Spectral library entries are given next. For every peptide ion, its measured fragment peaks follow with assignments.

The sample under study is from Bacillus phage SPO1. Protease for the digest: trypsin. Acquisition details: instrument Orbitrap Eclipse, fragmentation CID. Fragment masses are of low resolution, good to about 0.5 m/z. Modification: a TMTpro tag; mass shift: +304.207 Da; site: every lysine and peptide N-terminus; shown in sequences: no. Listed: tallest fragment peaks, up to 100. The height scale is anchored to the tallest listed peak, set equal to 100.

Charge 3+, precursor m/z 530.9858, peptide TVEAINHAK
305.03 -- 2
323.28 -- 3
330.09 -- 20 [y3++]
353.02 -- 5
361.21 -- 3
369.38 -- 2
370.12 -- 5
375.50 -- 2
378.62 -- 7
387.19 -- 17 [y4++]
387.92 -- 5
405.00 -- 2
409.88 -- 3
413.40 -- 3
426.62 -- 3
442.54 -- 16
443.99 -- 3
450.20 -- 3
451.11 -- 59 [y1]
452.07 -- 6 [y1 iso1]
454.33 -- 3
456.28 -- 10
464.27 -- 2
465.44 -- 7
470.44 -- 3
471.02 -- 2
479.26 -- 28 [y6++]
486.78 -- 2
488.79 -- 2
491.24 -- 2
495.06 -- 2
498.09 -- 4
500.05 -- 4
503.87 -- 4
505.11 -- 3
505.75 -- 3
506.75 -- 4
508.23 -- 3
508.98 -- 5
509.61 -- 6
510.35 -- 3
513.02 -- 18
513.72 -- 5
514.34 -- 4
516.09 -- 6
519.31 -- 29
520.16 -- 4
521.26 -- 12
522.16 -- 41 [y2]
522.86 -- 3
523.28 -- 3
525.09 -- 100 [precursor-H2O+++]
525.96 -- 5
535.23 -- 12 [b7++]
538.09 -- 3
542.10 -- 6
552.01 -- 2
556.41 -- 6
562.19 -- 7
566.10 -- 5
570.49 -- 29 [b8++]
571.19 -- 24
579.25 -- 4
579.89 -- 4
588.36 -- 2
589.62 -- 4
619.50 -- 2
620.48 -- 2
634.09 -- 17 [b3]
659.08 -- 15 [y3]
660.08 -- 3 [y3 iso1]
662.08 -- 3
680.06 -- 13
681.28 -- 5
703.86 -- 2
705.12 -- 20 [b4]
706.33 -- 7
707.93 -- 3
708.51 -- 6
709.25 -- 2
710.04 -- 4
710.63 -- 2
714.81 -- 3
715.68 -- 20
717.01 -- 19
717.92 -- 25
718.83 -- 14
719.80 -- 2
722.95 -- 2
731.47 -- 4
768.35 -- 2
773.29 -- 2
800.59 -- 2
818.20 -- 11 [b5]
819.06 -- 6 [b5 iso1]
835.17 -- 3
836.23 -- 2
931.57 -- 3
932.42 -- 29 [b6]
933.52 -- 3 [b6 iso1]
Reliability: 0.99

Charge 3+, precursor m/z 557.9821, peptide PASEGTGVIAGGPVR
175.08 -- 2
335.06 -- 4 [y7++]
354.08 -- 1
371.10 -- 7 [y3]
384.64 -- 1
411.00 -- 2
413.30 -- 2
423.98 -- 3
428.09 -- 21 [y4]
429.17 -- 6 [y4 iso1]
443.67 -- 11 [b7-H2O++]
452.73 -- 10 [b7++]
473.14 -- 2 [b2]
479.35 -- 1
483.87 -- 1
484.57 -- 3
485.09 -- 51 [y5]
486.15 -- 12 [y5 iso1]
487.81 -- 2
493.13 -- 12 [b8-H2O++]
502.22 -- 56 [b8++]
537.47 -- 2
539.08 -- 3 [y6-NH3]
544.80 -- 2
545.88 -- 1
549.32 -- 1
549.77 -- 1
585.31 -- 6 [b10-H2O++]
593.31 -- 1
593.68 -- 7
594.29 -- 100 [b10++]
595.55 -- 2
622.73 -- 41 [b11++]
624.03 -- 1
651.30 -- 16 [b12++]
669.11 -- 17 [y7]
670.02 -- 5 [y7 iso1]
689.22 -- 1 [b4]
749.10 -- 5 [b14++]
749.81 -- 2
768.00 -- 2
825.15 -- 2
847.14 -- 2
904.24 -- 4 [b7]
1003.15 -- 5
1004.09 -- 3
Reliability: 0.99

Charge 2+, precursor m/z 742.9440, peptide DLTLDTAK
230.07 -- 5
420.06 -- 57 [b1]
420.82 -- 5
451.13 -- 39 [y1]
452.26 -- 5 [y1 iso1]
505.16 -- 5
522.11 -- 19 [y2]
533.04 -- 15 [b2]
552.25 -- 12
575.41 -- 3
579.22 -- 3
589.96 -- 5
616.12 -- 3 [b3-H2O]
623.16 -- 100 [y3]
624.04 -- 14 [y3 iso1]
634.17 -- 23 [b3]
649.13 -- 3
651.28 -- 3
663.86 -- 3
664.91 -- 4
666.76 -- 6
669.84 -- 3
684.51 -- 4
685.66 -- 4
687.54 -- 3
690.43 -- 3
698.41 -- 3
699.10 -- 5
701.77 -- 8
703.06 -- 10
704.17 -- 3
706.82 -- 5
707.90 -- 4
710.64 -- 8
711.47 -- 12
713.20 -- 5
713.83 -- 4
714.82 -- 4
715.97 -- 5
716.60 -- 5
719.29 -- 6
720.72 -- 28
721.59 -- 11
722.26 -- 12
724.24 -- 7
724.86 -- 9
725.35 -- 4
725.88 -- 3
726.70 -- 10
727.65 -- 3
728.41 -- 21
733.70 -- 20 [precursor-H2O++]
778.96 -- 4
807.94 -- 3
833.46 -- 4
834.53 -- 5
837.43 -- 6
838.13 -- 16
838.96 -- 4
840.68 -- 3
844.57 -- 3
851.27 -- 18 [y5]
852.74 -- 4
862.23 -- 94 [b5]
863.50 -- 13
875.05 -- 4
929.86 -- 3
936.54 -- 4
937.38 -- 3
938.48 -- 7
947.01 -- 4
952.23 -- 20 [y6]
963.21 -- 11 [b6]
964.24 -- 5 [b6 iso1]
990.22 -- 3
1016.31 -- 8 [b7-H2O]
1017.50 -- 3 [b7-H2O iso1]
1034.15 -- 11
1035.17 -- 7
1047.17 -- 4
1052.55 -- 3
1065.54 -- 47 [y7]
1180.09 -- 3
1252.34 -- 4
1255.40 -- 11
1256.14 -- 6
1307.28 -- 5
1309.23 -- 4
1310.40 -- 3
1311.40 -- 4
1312.81 -- 6
1323.40 -- 15
1324.39 -- 47
1325.40 -- 36
1326.45 -- 19
1327.52 -- 58
1328.55 -- 25
1329.44 -- 48
1330.40 -- 22
1331.20 -- 9
Reliability: 0.95

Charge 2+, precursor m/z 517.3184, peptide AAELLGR
157.93 -- 6 [y1-NH3]
174.99 -- 4 [y1]
198.25 -- 2
215.00 -- 6
226.98 -- 1
230.08 -- 7
231.97 -- 5 [y2]
287.13 -- 1
305.10 -- 3
322.63 -- 1
328.04 -- 5 [y3-NH3]
329.02 -- 1
336.89 -- 2
344.74 -- 1
345.26 -- 4
348.31 -- 2
376.06 -- 12 [b1]
379.95 -- 1
429.90 -- 3
441.22 -- 3
441.86 -- 1
447.04 -- 9 [b2]
451.10 -- 2
458.06 -- 76 [y4]
459.14 -- 9 [y4 iso1]
468.11 -- 1
472.49 -- 4
478.28 -- 4
481.38 -- 5
482.39 -- 1
485.30 -- 3
494.18 -- 3
495.07 -- 2
496.24 -- 3
499.10 -- 1
500.04 -- 1
506.40 -- 7
508.15 -- 61 [precursor-H2O++]
510.83 -- 3
511.53 -- 1
533.16 -- 1
547.90 -- 7
550.77 -- 1
576.12 -- 73 [b3]
577.36 -- 1
581.09 -- 7
581.84 -- 2
582.77 -- 2
587.10 -- 4 [y5]
597.99 -- 2
609.08 -- 2
619.04 -- 1
620.65 -- 1
646.89 -- 1
658.15 -- 19 [y6]
668.63 -- 1
684.60 -- 2
688.07 -- 1
689.12 -- 32 [b4]
690.04 -- 1 [b4 iso1]
728.99 -- 4
774.35 -- 1
784.11 -- 3
786.24 -- 1
800.93 -- 3
802.24 -- 34 [b5]
803.35 -- 8 [b5 iso1]
804.27 -- 17
805.28 -- 2
855.31 -- 1
856.16 -- 2
859.22 -- 34 [b6]
860.18 -- 5 [b6 iso1]
861.21 -- 3
862.27 -- 1
872.07 -- 10
873.15 -- 85
874.20 -- 32
875.14 -- 22
876.07 -- 40
877.00 -- 74
878.19 -- 100
879.28 -- 64
880.08 -- 4
880.56 -- 3
885.00 -- 1
886.37 -- 1
902.41 -- 3
903.15 -- 4
903.94 -- 2
904.42 -- 3
905.08 -- 2
906.18 -- 5
907.38 -- 3
907.93 -- 2
Reliability: 0.98